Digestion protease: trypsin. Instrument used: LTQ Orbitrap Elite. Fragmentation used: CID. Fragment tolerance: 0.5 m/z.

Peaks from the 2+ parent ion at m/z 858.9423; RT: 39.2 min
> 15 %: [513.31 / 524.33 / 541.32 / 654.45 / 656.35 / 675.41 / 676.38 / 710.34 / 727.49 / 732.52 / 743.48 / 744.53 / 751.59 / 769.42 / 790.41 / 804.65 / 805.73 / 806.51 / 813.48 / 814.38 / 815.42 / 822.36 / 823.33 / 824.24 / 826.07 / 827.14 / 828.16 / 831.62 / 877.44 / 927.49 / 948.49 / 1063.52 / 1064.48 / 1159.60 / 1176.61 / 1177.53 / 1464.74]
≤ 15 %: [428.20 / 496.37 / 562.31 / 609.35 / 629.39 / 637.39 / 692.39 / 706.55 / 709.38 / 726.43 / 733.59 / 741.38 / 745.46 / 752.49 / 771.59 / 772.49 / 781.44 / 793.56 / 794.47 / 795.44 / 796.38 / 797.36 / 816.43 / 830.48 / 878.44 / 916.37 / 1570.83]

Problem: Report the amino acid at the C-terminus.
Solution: The residue is lysine (K).

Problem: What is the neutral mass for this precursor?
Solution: 1715.870 Da = 2 × (m/z − 1.00728).

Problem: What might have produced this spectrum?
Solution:
  LANEILDASNNTGSAVK (99%)

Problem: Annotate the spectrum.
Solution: 562.31 -> y6; 676.38 -> y7; 790.41 -> y8; 877.44 -> y9; 948.49 -> y10; 1063.52 -> y11; 1176.61 -> y12; 428.20 -> b4; 541.32 -> b5; 654.45 -> b6; 769.42 -> b7; 927.49 -> b9; 1570.83 -> b16; 1159.60 -> y12-NH3; 524.33 -> b5-NH3; 637.39 -> b6-NH3; 822.36 -> b8-H2O; 513.31 -> a5; 741.38 -> a7; 878.44 -> y9 iso1; 1064.48 -> y11 iso1; 1177.53 -> y12 iso1

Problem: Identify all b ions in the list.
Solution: b4, b5, b6, b7, b9 and b16.